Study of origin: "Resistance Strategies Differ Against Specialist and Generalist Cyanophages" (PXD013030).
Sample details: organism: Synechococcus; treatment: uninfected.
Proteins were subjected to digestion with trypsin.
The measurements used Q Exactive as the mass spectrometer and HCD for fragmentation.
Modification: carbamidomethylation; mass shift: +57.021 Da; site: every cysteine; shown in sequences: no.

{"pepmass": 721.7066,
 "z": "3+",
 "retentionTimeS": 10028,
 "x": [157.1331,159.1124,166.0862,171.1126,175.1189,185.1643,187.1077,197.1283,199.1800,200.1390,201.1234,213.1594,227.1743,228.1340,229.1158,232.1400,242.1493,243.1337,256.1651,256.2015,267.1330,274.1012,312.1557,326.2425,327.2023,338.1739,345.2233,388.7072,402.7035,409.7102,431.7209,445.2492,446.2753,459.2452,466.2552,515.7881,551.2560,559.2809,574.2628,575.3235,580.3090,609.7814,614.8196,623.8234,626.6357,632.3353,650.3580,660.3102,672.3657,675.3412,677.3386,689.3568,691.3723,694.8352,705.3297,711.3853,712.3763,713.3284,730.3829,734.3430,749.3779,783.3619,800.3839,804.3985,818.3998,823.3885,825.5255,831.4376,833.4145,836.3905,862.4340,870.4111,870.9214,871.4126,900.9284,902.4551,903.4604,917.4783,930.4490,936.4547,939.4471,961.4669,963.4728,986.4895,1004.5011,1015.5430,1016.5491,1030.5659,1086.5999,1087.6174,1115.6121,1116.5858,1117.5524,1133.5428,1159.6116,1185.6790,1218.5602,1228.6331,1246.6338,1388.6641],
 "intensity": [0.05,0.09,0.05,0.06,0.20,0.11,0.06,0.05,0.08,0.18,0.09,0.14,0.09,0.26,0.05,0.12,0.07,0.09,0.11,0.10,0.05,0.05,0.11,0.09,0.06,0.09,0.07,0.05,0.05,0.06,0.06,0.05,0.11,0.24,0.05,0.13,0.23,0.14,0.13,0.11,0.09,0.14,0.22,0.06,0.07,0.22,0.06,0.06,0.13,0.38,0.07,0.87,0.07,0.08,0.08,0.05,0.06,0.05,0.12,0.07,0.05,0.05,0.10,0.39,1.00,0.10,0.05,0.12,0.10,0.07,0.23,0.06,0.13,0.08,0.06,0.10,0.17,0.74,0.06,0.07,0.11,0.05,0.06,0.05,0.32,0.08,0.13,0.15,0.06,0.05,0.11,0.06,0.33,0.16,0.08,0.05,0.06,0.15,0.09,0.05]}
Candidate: VGADHAPGVLLESVEGGETLGR (secure, 99%)
Elemental formula: C92H151N27O33
Calculated mass: 2162.0968 Da
Error: +0.6 ppm
Explained intensity: 58%
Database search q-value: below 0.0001
Order not fixed by the main ion series: V1-A3, D4-A6, P7-G8, G17-E18
Marked peaks: 175.1189: y1 | 232.1400: y2 | 345.2233: y3 | 446.2753: y4 | 632.3353: y6 | 689.3568: y7 | 818.3998: y8 | 1004.5011: y10 | 1133.5428: y11 | 228.1340: b3 | 551.2560: b6 | 705.3297: b8 | 804.3985: b9 | 402.7035: b9++ | 917.4783: b10 | 459.2452: b10++ | 1030.5659: b11 | 515.7881: b11++ | 1159.6116: b12 | 580.3090: b12++ | 1246.6338: b13 | 623.8234: b13++ | 800.3839: y8-H2O | 986.4895: y10-H2O | 1228.6331: b13-H2O | 614.8196: b13-H2O++ | 200.1390: a3 | 677.3386: a8 | 159.1124: SV-CO internal | 171.1126: LG internal | 185.1643: VL-CO internal | 187.1077: SV internal | 199.1800: LL-CO internal | 201.1234: VE-CO internal | 213.1594: VL internal | 227.1743: LL internal | 229.1158: VE internal | 243.1337: LE internal | 326.2425: VLL internal